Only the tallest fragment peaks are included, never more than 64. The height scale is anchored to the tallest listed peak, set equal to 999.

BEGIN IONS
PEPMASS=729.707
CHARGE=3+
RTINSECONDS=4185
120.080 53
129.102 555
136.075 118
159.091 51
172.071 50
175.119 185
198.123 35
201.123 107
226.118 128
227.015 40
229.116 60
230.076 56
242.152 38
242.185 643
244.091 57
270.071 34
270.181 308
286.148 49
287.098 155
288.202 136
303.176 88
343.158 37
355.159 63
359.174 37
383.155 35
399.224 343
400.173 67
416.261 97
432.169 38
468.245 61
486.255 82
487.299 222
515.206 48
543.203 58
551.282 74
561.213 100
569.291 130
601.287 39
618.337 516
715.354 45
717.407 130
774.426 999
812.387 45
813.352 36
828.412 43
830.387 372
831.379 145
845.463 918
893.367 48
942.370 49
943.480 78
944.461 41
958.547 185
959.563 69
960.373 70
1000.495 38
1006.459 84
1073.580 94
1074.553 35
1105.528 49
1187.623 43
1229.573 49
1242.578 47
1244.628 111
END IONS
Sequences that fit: {"[+57.0215]-VIESTQDLGNDLAGVMALQR": "70%"}
Explained peaks: 129.102: a1, 172.071: internal GN, 175.119: y1, 201.123: internal DL-CO, 229.116: internal DL, 230.076: internal ND, 242.152: internal LQ, 242.185: a2, 244.091: internal QD, 270.181: b2, 286.148: y2-NH3, 287.098: internal GND, 303.176: y2, 343.158: internal NDL, 359.174: internal AGVM, 399.224: b3, 416.261: y3, 432.169: internal STQD, 468.245: b4-H2O, 486.255: b4, 487.299: y4, 569.291: b5-H2O, 618.337: y5, 715.354: b6, 717.407: y6, 774.426: y7, 813.352: b7-NH3, 830.387: b7, 845.463: y8, 943.480: b8, 958.547: y9, 1000.495: b9, 1073.580: y10, 1187.623: y11, 1229.573: b11, 1244.628: y12

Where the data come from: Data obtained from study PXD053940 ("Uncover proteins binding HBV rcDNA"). The sample was sourced from Homo sapiens. Conditions of this sample: strain: HepG2-NTCP-K7; material: cell extract; time: 5 min; extract: streptavidin bead pull-down, urea elution. The digest was prepared with trypsin. Instrument: Orbitrap Exploris 480, HCD.